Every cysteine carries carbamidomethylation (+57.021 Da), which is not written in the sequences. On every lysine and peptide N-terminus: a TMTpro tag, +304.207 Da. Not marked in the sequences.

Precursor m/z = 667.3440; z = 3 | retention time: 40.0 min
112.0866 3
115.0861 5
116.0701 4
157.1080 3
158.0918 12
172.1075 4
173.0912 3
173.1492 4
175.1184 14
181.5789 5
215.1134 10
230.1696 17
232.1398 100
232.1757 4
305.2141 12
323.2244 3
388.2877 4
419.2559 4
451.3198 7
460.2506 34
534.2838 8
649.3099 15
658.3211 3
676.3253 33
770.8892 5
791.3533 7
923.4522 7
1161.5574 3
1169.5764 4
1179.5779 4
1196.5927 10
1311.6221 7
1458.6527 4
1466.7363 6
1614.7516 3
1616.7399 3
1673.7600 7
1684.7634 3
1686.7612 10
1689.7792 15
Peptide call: NDDQKDTDLDGR, probability 99%
Modifications: only the fixed ones | Formula: C69[13C]14H136N20[15N]4O32 | Share of listed intensity explained: 65% | Cleavages seen: 8 of 11 | Precursor neutral mass: 1999.010 Da
Annotated peaks:
imm. R-NH3	112.0866
y1-H2O	157.1080
y1-NH3	158.0918
y1	175.1184
y2-NH3	215.1134
y2	232.1398
whole tag	305.2141
b1	419.2559
y4	460.2506
b2	534.2838
b3	649.3099
y6	676.3253
b8++	770.8892
y7	791.3533
y10	1466.7363

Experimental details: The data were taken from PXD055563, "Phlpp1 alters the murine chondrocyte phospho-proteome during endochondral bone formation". Species of origin: Mus musculus. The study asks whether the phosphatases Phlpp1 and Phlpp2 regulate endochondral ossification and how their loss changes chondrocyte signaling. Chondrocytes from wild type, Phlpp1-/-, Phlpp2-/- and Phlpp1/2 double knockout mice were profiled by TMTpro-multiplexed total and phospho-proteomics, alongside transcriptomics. The sample: material: chondrocytes; extract: total protein (unenriched); fraction: 11. Enzyme: trypsin. The mass spectrometer used for acquisition was Orbitrap Fusion Lumos.